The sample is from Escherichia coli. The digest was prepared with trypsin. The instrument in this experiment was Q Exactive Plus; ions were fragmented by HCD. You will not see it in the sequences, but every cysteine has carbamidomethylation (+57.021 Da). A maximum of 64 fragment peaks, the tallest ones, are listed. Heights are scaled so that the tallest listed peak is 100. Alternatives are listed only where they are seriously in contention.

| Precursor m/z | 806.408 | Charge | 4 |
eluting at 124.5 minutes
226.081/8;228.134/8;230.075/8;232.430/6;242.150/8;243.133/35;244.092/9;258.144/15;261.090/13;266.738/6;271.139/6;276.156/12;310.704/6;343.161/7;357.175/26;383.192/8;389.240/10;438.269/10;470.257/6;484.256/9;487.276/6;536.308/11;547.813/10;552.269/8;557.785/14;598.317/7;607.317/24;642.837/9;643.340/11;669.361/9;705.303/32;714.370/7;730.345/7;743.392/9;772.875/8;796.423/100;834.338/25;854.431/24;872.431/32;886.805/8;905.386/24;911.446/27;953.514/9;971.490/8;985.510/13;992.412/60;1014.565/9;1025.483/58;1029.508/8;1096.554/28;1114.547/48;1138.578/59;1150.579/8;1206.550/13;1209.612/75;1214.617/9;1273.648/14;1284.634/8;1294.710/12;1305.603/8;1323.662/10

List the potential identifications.
1. ELGTKDDLLEVAMELENIALNDPYFIEK - confident

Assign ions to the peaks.
226.081 int(EN-H2O), 228.134 int(NI), 230.075 int(ND), 243.133 b2, 244.092 int(EN), 258.144 y2-H2O, 261.090 int(ME), 276.156 y2, 343.161 int(LND), 357.175 int(LEN), 383.192 b4-H2O, 389.240 y3, 470.257 int(LENI), 484.256 b9-H2O^2+, 536.308 y4, 557.785 b10^2+, 598.317 b11-H2O^2+, 607.317 b11^2+, 642.837 b12^2+, 643.340 b12^2+ M+1, 772.875 b14^2+, 796.423 y6, 854.431 b8-H2O, 872.431 b8, 911.446 y7, 985.510 b9, 1025.483 y8, 1096.554 b10-H2O, 1114.547 b10, 1138.578 y9, 1209.612 y10

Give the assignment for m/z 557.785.
The ion b10^2+ accounts for m/z 557.785: the first 10 residues (ELGTKDDLLE), charge 2+.

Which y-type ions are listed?
y2, y3, y4, y6, y7, y8, y9 and y10.